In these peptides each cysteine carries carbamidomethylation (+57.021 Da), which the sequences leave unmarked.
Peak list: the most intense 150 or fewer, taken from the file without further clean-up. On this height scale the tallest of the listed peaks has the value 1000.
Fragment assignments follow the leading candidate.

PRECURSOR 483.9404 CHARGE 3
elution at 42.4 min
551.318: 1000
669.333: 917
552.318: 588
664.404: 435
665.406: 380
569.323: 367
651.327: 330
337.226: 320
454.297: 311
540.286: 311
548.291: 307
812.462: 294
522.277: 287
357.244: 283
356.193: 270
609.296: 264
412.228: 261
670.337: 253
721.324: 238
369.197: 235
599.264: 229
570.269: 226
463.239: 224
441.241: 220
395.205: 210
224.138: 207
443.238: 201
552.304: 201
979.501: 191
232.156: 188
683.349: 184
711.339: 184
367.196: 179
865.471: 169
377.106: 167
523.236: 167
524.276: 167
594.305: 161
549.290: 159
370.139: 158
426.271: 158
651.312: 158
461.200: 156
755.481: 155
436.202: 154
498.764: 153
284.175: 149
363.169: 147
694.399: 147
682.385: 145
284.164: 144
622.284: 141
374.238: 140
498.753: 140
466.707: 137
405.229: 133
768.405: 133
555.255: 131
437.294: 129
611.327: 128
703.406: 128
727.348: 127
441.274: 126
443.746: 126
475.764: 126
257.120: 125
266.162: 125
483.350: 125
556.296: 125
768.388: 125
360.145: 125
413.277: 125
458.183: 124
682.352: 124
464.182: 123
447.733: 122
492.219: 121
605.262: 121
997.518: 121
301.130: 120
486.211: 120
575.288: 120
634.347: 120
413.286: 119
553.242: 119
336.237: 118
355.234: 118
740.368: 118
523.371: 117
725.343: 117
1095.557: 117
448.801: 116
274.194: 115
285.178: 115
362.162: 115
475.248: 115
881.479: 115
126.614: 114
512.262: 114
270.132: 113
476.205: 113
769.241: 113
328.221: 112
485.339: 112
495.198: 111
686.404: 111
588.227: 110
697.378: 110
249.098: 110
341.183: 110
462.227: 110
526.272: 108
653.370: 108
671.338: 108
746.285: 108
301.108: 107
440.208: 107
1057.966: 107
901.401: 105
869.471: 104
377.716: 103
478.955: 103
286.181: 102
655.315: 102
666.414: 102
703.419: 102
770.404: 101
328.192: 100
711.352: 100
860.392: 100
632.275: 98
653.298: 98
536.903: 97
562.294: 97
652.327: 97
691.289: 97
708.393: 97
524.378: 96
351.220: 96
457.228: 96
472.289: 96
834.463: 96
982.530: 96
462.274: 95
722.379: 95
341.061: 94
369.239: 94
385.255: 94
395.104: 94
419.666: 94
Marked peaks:
224.138	b2-H2O
266.162	y2-H2O
284.175	y2
337.226	b3-H2O
355.234	b3
395.205	y3-NH3
412.228	y3
441.241	y7^2
454.297	b4
457.228	int(DLVE)
498.764	y8^2
522.277	y4-H2O
540.286	y4
548.291	y9^2
551.318	b5-H2O
552.304	b5-NH3
552.318	b5-H2O 13C
569.323	b5
651.327	y5-H2O
652.327	y5-H2O 13C
664.404	b6-H2O
665.406	b6-H2O 13C
666.414	b6-H2O 13C2
669.333	y5
670.337	y5 13C
671.338	y5 13C2
768.405	y6
881.479	y7
979.501	y8-NH3
1095.557	y9
ID: QIIVDLVEQQHK
Reliability: near certain, 99%
PTMs: none | Molecular formula: C64H108N18O20 | Calculated monoisotopic mass: 1448.7987 Da | Mass error: +0.4 ppm | Matched intensity: 35% | Bonds covered: 8 of 11 | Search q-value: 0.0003 | Protein's organism: Homo sapiens | Peptide ends: one end was not made by the enzyme | Order taken from the database: Q1-I3, H11-K12

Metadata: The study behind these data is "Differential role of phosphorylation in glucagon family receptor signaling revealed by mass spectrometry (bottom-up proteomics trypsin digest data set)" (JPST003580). Species: Homo sapiens. Conditions of this sample: strain: FreeStyle 293-F; material: cells; treatment: vehicle (DMSO); time: 10 min. Digestion protease: trypsin.